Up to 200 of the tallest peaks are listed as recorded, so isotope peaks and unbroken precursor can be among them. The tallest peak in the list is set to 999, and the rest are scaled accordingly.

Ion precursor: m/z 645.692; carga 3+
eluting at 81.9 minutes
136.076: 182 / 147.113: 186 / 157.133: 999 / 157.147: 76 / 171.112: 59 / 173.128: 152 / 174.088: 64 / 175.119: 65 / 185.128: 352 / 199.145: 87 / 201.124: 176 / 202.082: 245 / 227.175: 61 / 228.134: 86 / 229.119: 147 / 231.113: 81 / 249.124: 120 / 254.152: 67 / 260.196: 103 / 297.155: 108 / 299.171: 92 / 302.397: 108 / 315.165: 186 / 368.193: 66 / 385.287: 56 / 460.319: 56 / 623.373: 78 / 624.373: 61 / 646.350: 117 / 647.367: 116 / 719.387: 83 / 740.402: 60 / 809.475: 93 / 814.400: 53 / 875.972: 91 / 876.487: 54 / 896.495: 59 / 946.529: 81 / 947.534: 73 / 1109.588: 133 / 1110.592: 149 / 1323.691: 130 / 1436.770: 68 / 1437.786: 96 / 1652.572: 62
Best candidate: ALNSIIDVYHK[Carboxymethyl]YSLIK
Probability: 75%
Fragment matches: 136.076 is Y immonium, 147.113 is y1, 157.133 is a2, 173.128 is int. SI-CO, 174.088 is int. NS-CO, 185.128 is b2, 201.124 is int. SI, 202.082 is int. NS, 227.175 is int. II, 228.134 is int. LN, 229.119 is int. ID, 260.196 is y2, 297.155 is int. LNS-H2O, 299.171 is b3, 315.165 is int. LNS, 368.193 is b4-H2O, 460.319 is y4, 623.373 is y5, 624.373 is y5 iso1, 809.475 is y6, 875.972 is y14^2, 946.529 is y7, 947.534 is y7 iso1, 1109.588 is y8, 1110.592 is y8 iso1, 1323.691 is y10, 1436.770 is y11, 1437.786 is y11 iso1

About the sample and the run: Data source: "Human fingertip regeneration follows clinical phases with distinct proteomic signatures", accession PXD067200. Species of origin: Homo sapiens. Experimental condition: material: wound fluid; clinical group: fingertip amputation wound; treatment: silicone finger cap. The peptides result from digestion with trypsin. MS/MS acquired on Q Exactive HF.